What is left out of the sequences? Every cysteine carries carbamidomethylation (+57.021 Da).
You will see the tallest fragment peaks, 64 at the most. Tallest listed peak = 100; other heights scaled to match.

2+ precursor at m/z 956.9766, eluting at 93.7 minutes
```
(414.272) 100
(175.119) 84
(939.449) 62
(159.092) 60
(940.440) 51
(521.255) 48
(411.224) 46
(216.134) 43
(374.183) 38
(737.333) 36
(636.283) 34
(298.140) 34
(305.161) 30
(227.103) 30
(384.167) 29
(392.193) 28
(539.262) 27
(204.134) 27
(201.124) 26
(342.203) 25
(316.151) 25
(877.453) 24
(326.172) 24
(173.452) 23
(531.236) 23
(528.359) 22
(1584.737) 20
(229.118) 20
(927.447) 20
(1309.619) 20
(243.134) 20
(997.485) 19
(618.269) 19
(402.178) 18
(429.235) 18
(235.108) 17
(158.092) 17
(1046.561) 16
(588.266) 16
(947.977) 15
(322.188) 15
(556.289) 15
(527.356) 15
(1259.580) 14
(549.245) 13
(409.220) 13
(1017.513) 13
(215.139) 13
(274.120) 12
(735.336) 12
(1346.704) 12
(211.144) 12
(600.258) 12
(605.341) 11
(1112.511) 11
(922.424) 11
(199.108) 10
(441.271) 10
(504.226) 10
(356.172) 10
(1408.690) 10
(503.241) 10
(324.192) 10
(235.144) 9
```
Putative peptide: ISKPEVFDFITN[Deamidated]GDTTK
Reliability: 98%
Elemental formula: C86H133N19O30
Intensity explained: 17%
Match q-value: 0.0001
Annotated peaks: 201.124 b2 | 503.241 y5-H2O | 504.226 y5-NH3 | 521.255 y5 | 618.269 y6-H2O | 636.283 y6 | 737.333 y7 | 947.977 p-H2O^2 | 997.485 y9 | 1112.511 y10 | 1259.580 y11 | 1584.737 y14

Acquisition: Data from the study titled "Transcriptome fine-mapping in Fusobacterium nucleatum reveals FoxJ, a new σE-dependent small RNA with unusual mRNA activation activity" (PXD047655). The specimen is from Fusobacterium nucleatum subsp. nucleatum ATCC 23726. Sample details: strain: ATCC 23726; material: cells; genome: NZ_CP028109.1. The digest was prepared with trypsin. The instrument in this experiment was Orbitrap Fusion; ions were fragmented by HCD.